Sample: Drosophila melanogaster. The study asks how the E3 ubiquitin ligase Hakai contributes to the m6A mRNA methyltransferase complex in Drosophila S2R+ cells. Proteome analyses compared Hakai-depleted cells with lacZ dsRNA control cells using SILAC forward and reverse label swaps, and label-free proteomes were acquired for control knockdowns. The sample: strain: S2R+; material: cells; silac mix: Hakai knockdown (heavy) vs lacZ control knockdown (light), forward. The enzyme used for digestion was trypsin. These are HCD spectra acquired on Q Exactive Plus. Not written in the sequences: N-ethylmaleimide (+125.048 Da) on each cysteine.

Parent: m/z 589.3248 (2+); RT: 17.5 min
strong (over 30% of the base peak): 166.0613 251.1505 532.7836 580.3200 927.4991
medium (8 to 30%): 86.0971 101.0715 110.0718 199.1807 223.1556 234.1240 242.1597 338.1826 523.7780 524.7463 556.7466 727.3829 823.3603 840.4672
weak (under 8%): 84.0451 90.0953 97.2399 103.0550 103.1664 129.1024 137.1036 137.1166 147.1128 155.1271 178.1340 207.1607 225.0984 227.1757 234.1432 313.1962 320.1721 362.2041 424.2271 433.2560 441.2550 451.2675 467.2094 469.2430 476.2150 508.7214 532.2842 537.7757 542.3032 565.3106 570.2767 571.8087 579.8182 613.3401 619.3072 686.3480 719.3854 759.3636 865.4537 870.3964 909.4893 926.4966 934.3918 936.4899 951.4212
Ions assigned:
- y(1), 155.1271
- y(2), 242.1597
- y(3), 313.1962
- y(4), 441.2550
- y(5), 542.3032
- y(6), 613.3401
- y(7), 727.3829
- y(8), 840.4672
- y(9), 927.4991
- y(10) 2+, 532.7836
- b(2), 251.1505
- b(3), 338.1826
- b(4), 451.2675
- b(5), 565.3106
- b(8), 865.4537
- b(9), 936.4899
- y(1)-H2O, 137.1166
- y(4)-NH3, 424.2271
- y(9)-H2O, 909.4893
- y(10)-H2O 2+, 523.7780
- b(3)-H2O, 320.1721
- b(4)-H2O, 433.2560
- b(7)-H2O, 719.3854
- a(2), 223.1556
- precursor-H2O 2+, 580.3200
- internal HS, 225.0984
- Q-NH3 immonium, 84.0451
- L/I immonium, 86.0971
- Q immonium, 101.0715
- H immonium, 110.0718
Proposed peptide: IHSINATQASK[Label:13C(6)15N(2)], probability 99%
Molecular formula: C43[13C]6H84N14[15N]2O17
Mass error: +0.7 ppm
Cleavages seen: 10 of 10
Taxon: Drosophila melanogaster